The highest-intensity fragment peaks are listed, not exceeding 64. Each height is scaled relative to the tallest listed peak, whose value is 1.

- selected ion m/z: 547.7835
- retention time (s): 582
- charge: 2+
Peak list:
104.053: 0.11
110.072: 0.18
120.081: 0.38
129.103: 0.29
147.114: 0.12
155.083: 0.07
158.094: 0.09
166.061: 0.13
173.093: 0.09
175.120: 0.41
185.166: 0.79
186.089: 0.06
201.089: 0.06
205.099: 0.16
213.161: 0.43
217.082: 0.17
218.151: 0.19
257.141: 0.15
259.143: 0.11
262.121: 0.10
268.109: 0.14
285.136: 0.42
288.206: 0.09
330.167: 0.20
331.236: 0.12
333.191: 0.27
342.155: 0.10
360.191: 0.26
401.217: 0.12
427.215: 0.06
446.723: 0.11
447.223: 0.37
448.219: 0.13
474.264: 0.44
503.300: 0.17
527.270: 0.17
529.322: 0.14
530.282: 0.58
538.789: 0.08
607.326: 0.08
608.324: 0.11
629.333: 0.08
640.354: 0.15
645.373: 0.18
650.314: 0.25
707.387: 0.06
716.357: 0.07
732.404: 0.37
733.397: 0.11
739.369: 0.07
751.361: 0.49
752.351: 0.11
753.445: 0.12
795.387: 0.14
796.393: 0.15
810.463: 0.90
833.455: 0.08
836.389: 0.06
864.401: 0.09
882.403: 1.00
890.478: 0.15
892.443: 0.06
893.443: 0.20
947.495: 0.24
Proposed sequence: FGGTSVATAQR (99%)
Calculated monoisotopic mass: 1093.5516 Da | Error: +0.8 ppm | Intensity explained: 17% | Bonds covered: 6 of 10 | Observed mass: 1093.552 Da | Order taken from the database: V6-Q10
Fragment annotation:
175.120  y1
645.373  y6
732.404  y7
833.455  y8
890.478  y9
947.495  y10
205.099  b2
262.121  b3
158.094  y1-NH3
538.789  precursor-H2O 2+
120.081  immonium F
Likely interfering peptide: FHGLLHSGAR (2+), giving b2 285.136, y5 527.270, y6 640.354, y7 753.445, y8 810.463

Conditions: Species: Acididesulfobacillus acetoxydans. Sample details: strain: DSM 29876; material: cells; medium: anoxic basal medium with glycerol and yeast extract; time: mid-exponential phase; treatment: nitrate as electron acceptor (20 mM nitrate). The protein sample was treated with trypsin for digestion. Measured on Orbitrap Exploris 480 (HCD).